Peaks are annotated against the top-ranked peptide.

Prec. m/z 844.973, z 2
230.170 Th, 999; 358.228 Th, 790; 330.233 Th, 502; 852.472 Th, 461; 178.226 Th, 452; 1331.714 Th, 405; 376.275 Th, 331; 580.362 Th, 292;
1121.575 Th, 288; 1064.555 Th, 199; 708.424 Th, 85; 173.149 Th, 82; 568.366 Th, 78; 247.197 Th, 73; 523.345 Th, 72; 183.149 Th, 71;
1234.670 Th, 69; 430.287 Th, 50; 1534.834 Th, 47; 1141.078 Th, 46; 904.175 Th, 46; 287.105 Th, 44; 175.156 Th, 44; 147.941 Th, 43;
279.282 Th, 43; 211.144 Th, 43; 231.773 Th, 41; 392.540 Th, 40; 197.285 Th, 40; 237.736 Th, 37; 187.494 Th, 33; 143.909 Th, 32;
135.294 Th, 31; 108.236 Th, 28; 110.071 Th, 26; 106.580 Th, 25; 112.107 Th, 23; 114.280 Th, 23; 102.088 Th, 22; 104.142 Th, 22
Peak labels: 376.275 = y1, 523.345 = y2, 580.362 = y3, 708.424 = y4, 852.472 = y6, 1064.555 = y8, 1121.575 = y9, 1234.670 = y10, 1331.714 = y11, 358.228 = b1, 568.366 = b3, 330.233 = a1, 183.149 = PL-CO internal, 211.144 = PL internal, 230.170 = intact tag
Peptide call: [+229.1629]-QPLGPDGSQGFK[+229.1629] (confidence 99%)
Elemental formula: C70[13C]8H123N17[15N]2O22; Monoisotopic mass: 1687.9299 Da; Matched intensity: 77%; Measured neutral mass: 1687.931 Da

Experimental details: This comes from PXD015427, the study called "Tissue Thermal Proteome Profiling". This sample is of Rattus norvegicus origin. The peptides come from proteins digested with trypsin. Fragment spectra were generated by HCD and measured on Q Exactive.